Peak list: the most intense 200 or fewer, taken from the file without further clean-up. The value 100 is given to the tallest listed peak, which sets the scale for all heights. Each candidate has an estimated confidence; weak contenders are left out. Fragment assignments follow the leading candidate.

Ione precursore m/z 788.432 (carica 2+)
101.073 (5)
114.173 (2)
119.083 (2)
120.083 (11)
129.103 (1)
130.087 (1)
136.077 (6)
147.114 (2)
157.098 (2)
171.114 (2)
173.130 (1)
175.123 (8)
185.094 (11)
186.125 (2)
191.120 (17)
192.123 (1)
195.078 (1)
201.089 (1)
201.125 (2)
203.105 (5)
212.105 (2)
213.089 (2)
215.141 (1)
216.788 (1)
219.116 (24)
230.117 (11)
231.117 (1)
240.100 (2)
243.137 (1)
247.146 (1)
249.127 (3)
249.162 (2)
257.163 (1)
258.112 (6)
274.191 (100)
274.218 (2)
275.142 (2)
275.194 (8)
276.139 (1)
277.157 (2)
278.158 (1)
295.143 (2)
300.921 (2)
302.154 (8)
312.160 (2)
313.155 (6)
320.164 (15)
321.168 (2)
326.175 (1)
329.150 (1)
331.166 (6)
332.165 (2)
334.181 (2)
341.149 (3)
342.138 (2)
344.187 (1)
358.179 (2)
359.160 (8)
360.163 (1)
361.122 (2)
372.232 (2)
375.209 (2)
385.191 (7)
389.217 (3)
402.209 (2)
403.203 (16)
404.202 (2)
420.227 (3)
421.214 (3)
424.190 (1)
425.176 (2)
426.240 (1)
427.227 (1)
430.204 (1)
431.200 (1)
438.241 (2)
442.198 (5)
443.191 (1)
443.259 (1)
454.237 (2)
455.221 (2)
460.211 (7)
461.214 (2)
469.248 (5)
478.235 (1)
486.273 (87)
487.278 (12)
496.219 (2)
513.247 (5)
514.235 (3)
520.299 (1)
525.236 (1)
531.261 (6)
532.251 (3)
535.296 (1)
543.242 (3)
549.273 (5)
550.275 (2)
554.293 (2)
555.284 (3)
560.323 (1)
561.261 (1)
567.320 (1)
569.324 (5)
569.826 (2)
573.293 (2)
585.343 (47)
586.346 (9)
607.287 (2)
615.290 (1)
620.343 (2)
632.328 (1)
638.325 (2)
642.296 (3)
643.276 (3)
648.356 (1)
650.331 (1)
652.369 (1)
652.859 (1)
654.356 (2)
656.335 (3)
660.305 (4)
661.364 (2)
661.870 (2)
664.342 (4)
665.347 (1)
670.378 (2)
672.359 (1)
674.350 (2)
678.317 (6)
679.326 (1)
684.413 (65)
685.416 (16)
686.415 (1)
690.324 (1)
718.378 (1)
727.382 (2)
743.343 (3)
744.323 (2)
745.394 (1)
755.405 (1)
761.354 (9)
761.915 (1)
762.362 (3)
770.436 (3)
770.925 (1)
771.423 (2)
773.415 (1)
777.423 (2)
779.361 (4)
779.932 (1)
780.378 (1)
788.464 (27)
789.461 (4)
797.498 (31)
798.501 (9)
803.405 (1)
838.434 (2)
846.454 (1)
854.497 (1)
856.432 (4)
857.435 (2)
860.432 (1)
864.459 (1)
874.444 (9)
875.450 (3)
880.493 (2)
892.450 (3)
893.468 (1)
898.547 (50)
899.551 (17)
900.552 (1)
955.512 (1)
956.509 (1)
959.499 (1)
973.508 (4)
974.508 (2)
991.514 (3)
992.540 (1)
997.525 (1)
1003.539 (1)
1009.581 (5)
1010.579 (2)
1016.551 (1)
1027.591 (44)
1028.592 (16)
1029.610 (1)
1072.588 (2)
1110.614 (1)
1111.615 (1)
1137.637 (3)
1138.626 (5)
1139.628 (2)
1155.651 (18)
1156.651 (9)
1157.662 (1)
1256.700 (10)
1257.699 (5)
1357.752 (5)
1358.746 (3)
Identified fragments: 175.123 y1 +R, 274.191 y2 +V, 389.217 y3 +D, 486.273 y4 +P, 585.343 y5 +V, 684.413 y6 +V, 797.498 y7 +I, 898.547 y8 +T, 1027.591 y9 +E, 1155.651 y10 +Q, 1256.700 y11 +T, 1357.752 y12 +T, 219.116 b2 +AF, 320.164 b3 +T, 421.214 b4 +T, 549.273 b5 +Q, 678.317 b6 +E, 779.361 b7 +T, 892.450 b8 +I, 991.514 b9 +V, 257.163 y2-17, 469.248 y4-17, 1009.581 y9-18, 1137.637 y10-18, 1138.626 y10-17, 569.324 y10-18^2, 620.343 y11-17^2, 670.378 y12-18^2, 302.154 b3-18, 403.203 b4-18, 531.261 b5-18, 532.251 b5-17, 660.305 b6-18, 761.354 b7-18, 874.444 b8-18, 973.508 b9-18, 1072.588 b10-18, 191.120 a2, 864.459 a8, 185.094 int PD-28, 203.105 int TT, 212.105 int TQ-18, 213.089 int PD, 215.141 int TI, 230.117 int TQ, 231.117 int FT-18, 240.100 int QE-18, 249.127 int FT, 258.112 int QE, 312.160 int VPD, 313.155 int TTQ-18, 326.175 int ETI-18, 331.166 int TTQ, 341.149 int TQE-18, 344.187 int ETI, 359.160 int TQE, 443.259 int ETIV, 460.211 int TTQE, 478.235 int FTTQ, 101.073 Q immonium, 120.083 F immonium, 192.123 a2 isotope, 275.194 y2 isotope, 321.168 b3 isotope, 360.163 int TQE isotope, 404.202 b4-18 isotope, 461.214 int TTQE isotope, 487.278 y4 isotope, 550.275 b5 isotope, 569.826 y10-18^2 isotope, 586.346 y5 isotope, 679.326 b6 isotope, 685.416 y6 isotope, 686.415 y6 2nd isotope, 762.362 b7-18 isotope, 798.501 y7 isotope, 875.450 b8-18 isotope, 899.551 y8 isotope, 900.552 y8 2nd isotope, 974.508 b9-18 isotope, 1010.579 y9-18 isotope, 1028.592 y9 isotope, 1139.628 y10-17 isotope, 1156.651 y10 isotope, 1157.662 y10 2nd isotope, 1257.699 y11 isotope, 1358.746 y12 isotope
Top hit: AFTTQETIVVPDVR
Estimated confidence: 0.99
Alternative assignments: none
Modifications: none; Chemical formula: C70H114N18O23; Calculated monoisotopic mass: 1574.8304 Da; Matched intensity: 79%; Bonds covered: 12 of 13; Precursor neutral mass: 1574.849 Da; Order not fixed by the main ion series: A1-F2

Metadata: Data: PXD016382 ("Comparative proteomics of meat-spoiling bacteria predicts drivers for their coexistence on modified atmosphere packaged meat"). Digestion of the proteins employed trypsin. MS instrument: Q Exactive HF-X | fragmentation: HCD.